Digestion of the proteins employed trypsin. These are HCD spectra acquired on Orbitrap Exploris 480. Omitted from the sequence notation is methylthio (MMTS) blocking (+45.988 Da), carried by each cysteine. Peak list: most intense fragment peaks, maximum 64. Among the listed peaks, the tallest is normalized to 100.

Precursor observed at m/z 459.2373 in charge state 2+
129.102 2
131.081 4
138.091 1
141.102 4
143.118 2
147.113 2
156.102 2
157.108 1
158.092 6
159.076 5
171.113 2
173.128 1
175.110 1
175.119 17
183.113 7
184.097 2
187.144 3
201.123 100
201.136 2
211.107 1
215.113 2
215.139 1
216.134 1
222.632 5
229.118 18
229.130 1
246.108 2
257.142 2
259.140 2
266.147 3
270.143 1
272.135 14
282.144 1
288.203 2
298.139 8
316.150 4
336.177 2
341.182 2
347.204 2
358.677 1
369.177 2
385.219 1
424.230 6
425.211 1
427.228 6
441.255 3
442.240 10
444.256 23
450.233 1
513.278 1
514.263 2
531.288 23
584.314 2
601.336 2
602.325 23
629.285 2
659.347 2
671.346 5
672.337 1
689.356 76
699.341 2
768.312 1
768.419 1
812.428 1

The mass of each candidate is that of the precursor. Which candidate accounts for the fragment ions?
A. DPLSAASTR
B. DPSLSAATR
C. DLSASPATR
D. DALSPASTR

The peptide is DLSASPATR (C). In terms of matched b and y ions, the counts are 1 for A, 2 for B, 10 for C and 3 for D.

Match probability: 99%
Peak annotations: y1 at 175.119; y3 at 347.204; y4 at 444.256; y4++ at 222.632; y5 at 531.288; y5++ at 266.147; y6 at 602.325; y7 at 689.356; b2 at 229.118; b3 at 316.150; y1-H2O at 157.108; y1-NH3 at 158.092; y2-NH3 at 259.140; y4-NH3 at 427.228; y5-H2O at 513.278; y5-NH3 at 514.263; y5-H2O++ at 257.142; y6-H2O at 584.314; y7-H2O at 671.346; y7-NH3 at 672.337; y7-H2O++ at 336.177; b2-H2O at 211.107; b3-H2O at 298.139; b4-H2O at 369.177; a2 at 201.123; precursor-H2O++ at 450.233; int. SA-CO at 131.081; int. SA at 159.076; int. SAS at 246.108; int. PAT at 270.143